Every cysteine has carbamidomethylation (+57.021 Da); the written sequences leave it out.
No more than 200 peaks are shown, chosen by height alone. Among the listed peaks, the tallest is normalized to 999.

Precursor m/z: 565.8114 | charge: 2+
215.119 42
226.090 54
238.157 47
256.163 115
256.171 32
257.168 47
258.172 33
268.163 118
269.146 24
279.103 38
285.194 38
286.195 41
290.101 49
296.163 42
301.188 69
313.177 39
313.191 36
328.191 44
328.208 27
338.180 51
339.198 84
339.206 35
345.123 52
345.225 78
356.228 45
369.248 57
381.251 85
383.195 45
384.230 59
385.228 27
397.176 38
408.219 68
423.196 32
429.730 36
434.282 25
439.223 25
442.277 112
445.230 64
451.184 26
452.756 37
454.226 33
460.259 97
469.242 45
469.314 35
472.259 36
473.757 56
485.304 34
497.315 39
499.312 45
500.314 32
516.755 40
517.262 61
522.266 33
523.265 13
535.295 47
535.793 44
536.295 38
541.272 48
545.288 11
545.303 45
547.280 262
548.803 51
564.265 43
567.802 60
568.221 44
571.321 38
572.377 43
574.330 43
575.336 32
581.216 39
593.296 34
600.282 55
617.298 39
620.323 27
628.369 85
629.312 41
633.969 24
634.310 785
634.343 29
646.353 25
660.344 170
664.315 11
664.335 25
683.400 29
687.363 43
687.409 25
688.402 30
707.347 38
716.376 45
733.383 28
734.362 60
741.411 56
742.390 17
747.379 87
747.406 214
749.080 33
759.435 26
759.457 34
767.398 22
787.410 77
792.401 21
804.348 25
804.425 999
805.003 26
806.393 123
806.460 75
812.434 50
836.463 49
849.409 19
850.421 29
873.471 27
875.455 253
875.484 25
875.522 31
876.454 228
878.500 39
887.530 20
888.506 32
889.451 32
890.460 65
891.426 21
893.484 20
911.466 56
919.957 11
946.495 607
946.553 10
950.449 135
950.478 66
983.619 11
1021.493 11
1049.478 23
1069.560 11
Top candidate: AIAAGLSSDLGR
How sure: high, 99%
PTMs: none; Matched intensity: 47%; Cleavages seen: 8 of 11; Source protein: Triosephosphate isomerase (tpiA, Q57D01); Location: 27-38; Taxon: Brucella abortus; Measured neutral mass: 1129.608 Da
Fragment annotation:
215.119 y2-NH3
238.157 b3-H2O
256.163 b3
257.168 b3 iso1
290.101 SSD internal
313.191 IAAG internal
345.225 y3
356.228 a5
384.230 b5
460.259 y4
469.314 a6
473.757 y10^2
497.315 b6
547.280 y5
617.298 y6-NH3
634.310 y6
747.406 y7
787.410 y8-NH3
804.425 y8
875.455 y9
876.454 y9 iso1
946.495 y10

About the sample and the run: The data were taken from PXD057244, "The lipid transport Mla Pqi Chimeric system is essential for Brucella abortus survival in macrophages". Derived from Brucella abortus. Sample details: material: cell lysate; extract: Strep-tag affinity pull-down of MpcA (MagStrep XT beads). Enzyme: trypsin. Spectrometer: timsTOF Pro.